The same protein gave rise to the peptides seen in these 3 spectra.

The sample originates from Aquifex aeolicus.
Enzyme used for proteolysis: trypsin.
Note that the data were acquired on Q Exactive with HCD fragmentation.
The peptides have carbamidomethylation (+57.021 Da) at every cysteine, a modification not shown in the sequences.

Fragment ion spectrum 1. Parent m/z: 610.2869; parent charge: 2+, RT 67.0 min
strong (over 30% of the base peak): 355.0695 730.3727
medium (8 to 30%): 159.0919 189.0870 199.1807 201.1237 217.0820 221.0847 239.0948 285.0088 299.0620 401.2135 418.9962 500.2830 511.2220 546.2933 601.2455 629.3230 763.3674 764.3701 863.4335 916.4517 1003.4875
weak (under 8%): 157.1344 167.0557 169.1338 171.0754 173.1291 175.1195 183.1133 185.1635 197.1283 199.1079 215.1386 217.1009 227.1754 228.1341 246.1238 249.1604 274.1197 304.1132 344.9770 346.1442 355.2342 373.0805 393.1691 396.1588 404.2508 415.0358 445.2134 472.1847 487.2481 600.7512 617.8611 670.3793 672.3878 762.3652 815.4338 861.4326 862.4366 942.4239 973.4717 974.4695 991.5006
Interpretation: SESWTEVPER, probable
Fragment ions:
mz,ion
730.37,y6
1003.49,y8
629.32,y5
401.21,y3
500.28,y4
217.08,b2
159.09,immonium W
189.09,a2
916.45,y7
175.12,y1
472.18,b4-H2O
304.11,b3

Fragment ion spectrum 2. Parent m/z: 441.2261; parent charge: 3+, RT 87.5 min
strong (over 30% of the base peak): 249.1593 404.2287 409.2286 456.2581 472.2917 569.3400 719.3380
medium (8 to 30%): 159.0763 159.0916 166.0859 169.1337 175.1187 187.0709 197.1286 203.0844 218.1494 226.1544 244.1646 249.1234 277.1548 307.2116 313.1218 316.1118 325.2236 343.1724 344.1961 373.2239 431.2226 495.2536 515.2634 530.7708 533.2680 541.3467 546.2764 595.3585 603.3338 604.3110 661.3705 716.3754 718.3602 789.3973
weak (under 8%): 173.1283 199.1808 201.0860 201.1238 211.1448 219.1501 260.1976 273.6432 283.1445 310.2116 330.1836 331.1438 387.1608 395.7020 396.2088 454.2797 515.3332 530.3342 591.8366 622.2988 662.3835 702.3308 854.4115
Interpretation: KPVFMDAEWAK, confident
Fragment ions:
mz,ion
472.29,b4
719.34,y6
404.23,y3
604.31,y5
533.27,y4
159.09,immonium W
307.21,b3-H2O
226.15,b2
218.15,y2
325.22,b3
197.13,int. PV
603.33,b5
718.36,b6
344.20,int. PVF
515.26,y4-H2O
159.08,int. DA-CO
187.07,int. DA
169.13,int. PV-CO
789.40,b7
316.11,int. DAE
201.12,y2-NH3
454.28,b4-H2O
201.09,int. AE

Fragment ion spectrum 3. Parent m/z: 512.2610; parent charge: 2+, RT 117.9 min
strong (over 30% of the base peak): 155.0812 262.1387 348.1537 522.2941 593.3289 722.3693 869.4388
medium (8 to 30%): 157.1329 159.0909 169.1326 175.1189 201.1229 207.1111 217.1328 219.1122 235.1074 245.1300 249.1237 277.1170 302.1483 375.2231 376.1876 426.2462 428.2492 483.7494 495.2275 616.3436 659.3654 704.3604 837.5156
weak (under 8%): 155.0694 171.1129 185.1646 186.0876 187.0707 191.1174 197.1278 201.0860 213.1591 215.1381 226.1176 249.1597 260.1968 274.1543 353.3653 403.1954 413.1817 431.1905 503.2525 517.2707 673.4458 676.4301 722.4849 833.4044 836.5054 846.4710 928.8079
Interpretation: GPFEAFLDK, confident
Fragment ions:
mz,ion
155.08,b2
869.44,y7
722.37,y6
593.33,y5
262.14,y2
522.29,y4
348.15,int. FEA
483.75,y8^2
375.22,y3
217.13,int. PF-CO
302.15,b3
277.12,int. FE
704.36,y6-H2O
245.13,int. PF
249.12,int. FE-CO
376.19,int. FLD
219.11,int. AF
274.15,a3
191.12,int. AF-CO
201.09,int. EA
413.18,b4-H2O
403.20,a4
431.19,b4
503.25,precursor-H2O^2

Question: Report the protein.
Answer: SCP2 domain-containing protein (aq_026, O66445).

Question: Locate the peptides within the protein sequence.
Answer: KPVFMDAEWAK (17-27), SESWTEVPER (46-55), GPFEAFLDK (140-148).

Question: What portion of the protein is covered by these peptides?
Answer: 30/160 residues (19%).